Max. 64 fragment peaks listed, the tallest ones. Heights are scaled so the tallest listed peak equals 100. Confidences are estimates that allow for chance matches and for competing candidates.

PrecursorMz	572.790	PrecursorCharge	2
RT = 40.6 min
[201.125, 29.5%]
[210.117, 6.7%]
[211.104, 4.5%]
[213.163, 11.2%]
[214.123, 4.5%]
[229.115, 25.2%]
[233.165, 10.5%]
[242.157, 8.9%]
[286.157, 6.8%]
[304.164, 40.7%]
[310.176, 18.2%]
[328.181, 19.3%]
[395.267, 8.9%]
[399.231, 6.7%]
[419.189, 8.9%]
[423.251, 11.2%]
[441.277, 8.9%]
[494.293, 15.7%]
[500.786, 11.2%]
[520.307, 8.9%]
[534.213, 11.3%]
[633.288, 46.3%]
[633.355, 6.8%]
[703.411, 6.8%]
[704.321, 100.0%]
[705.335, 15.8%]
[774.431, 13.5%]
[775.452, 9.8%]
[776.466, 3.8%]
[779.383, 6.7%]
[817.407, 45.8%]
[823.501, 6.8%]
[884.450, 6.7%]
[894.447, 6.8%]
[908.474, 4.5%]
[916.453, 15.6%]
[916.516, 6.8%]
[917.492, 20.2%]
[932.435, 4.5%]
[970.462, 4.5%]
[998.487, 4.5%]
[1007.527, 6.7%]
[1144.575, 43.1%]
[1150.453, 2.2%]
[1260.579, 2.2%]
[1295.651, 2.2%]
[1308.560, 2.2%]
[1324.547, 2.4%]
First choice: EVVLAVDDER (0.90)
Elemental formula: C48H81N13O19
Theoretical neutral mass: 1143.5772 Da
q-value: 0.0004
Order taken from the database: E1-V2
Identified fragments: 201.13 a2, 211.10 b2-H2O, 229.12 b2, 304.16 y2, 310.18 b3-H2O, 328.18 b3, 419.19 y3, 441.28 b4, 494.29 b5-H2O, 534.21 y4, 633.29 y5, 704.32 y6, 817.41 y7, 970.46 b9

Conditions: The sample was obtained from Oncorhynchus mykiss. The sample: material: posterior intestinal mucosa; treatment: mock exposure (sterile tryptic soya broth); time: 3 days post exposure; extract: FASP tryptic digest. Cleavage enzyme: trypsin. Mass spectrometer used: TripleTOF 5600.